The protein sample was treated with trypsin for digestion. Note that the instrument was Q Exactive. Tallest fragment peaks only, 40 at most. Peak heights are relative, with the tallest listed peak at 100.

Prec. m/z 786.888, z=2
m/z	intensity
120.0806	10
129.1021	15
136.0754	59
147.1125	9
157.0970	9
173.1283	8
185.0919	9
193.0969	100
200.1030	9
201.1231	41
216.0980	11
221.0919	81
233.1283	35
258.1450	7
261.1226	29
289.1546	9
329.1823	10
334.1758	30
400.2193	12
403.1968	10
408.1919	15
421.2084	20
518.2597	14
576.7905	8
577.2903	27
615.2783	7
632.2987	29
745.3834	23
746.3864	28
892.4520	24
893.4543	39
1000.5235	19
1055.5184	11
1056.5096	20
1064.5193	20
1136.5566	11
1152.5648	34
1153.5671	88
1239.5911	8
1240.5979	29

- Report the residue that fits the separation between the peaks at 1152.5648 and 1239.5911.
  The difference is 87.0263, which corresponds to serine (S), residue mass 87.0320.

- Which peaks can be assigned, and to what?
  * 147.1125 = y1 +K
* 632.2987 = y5
* 745.3834 = y6 +I
* 892.4520 = y7 +F
* 1152.5648 = y9 +PY
* 576.7905 = y9^2
* 1239.5911 = y10 +S
* 221.0919 = b2 +GY
* 334.1758 = b3 +L
* 421.2084 = b4 +S
* 518.2597 = b5 +P
* 1055.5184 = b9
* 129.1021 = y1-H2O
* 258.1450 = y2-H2O
* 615.2783 = y5-NH3
* 403.1968 = b4-H2O
* 193.0969 = a2
* 157.0970 = SP-CO internal
* 173.1283 = LS-CO internal
* 185.0919 = SP internal
* 201.1231 = LS internal
* 233.1283 = PY-CO internal
* 261.1226 = PY internal
* 408.1919 = PYF internal
* 120.0806 = immonium F
* 136.0754 = immonium Y

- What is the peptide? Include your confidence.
  1) GYLSPYFINNQEK	secure, 99%

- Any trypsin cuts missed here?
  There are none.

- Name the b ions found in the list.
  b2, b3, b4, b5 and b9.

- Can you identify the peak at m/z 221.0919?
  What appears at m/z 221.0919 is b2, namely the first 2 residues (GY), charge 1+.